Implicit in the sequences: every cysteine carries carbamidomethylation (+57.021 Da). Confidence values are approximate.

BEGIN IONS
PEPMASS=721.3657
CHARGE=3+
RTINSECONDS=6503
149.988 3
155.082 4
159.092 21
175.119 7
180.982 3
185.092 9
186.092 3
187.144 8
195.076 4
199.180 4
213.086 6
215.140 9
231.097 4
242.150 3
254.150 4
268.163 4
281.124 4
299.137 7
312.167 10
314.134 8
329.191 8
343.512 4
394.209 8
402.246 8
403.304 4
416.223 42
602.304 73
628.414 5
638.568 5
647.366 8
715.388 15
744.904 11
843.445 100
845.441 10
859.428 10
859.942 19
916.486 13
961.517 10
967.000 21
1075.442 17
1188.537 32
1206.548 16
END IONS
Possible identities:
1. ETTLDDFRDLIGALWSPGR: 99%
Elemental formula: C96H148N26O31
Calculated mass: 2161.0804 Da
Precursor error: -2.4 ppm
Backbone bonds with an ion: 9 of 18
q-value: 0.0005
Observed mass: 2161.075 Da
Fragment ions:
y1: 175.119
y3: 329.191
y4: 416.223
y5: 602.304
y6: 715.388
y8: 843.445
y15(2+): 859.428
b2: 231.097
b10: 1206.548
y3-NH3: 312.167
b2-H2O: 213.086
b3-H2O: 314.134
b10-H2O: 1188.537
PG internal: 155.082
SP internal: 185.092
TL-CO internal: 187.144
TL internal: 215.140
IGA internal: 242.150
Imm-W: 159.092

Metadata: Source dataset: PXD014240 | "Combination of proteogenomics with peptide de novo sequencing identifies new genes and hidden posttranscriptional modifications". Organism: Sordaria macrospora. Sample conditions: strain: R19027 (wild type); genotype: wild type; genome: PRJNA391581; material: mycelium; time: 7 days; medium: BMM liquid medium; method: trypsin digestion, pH 8. Protease used: trypsin.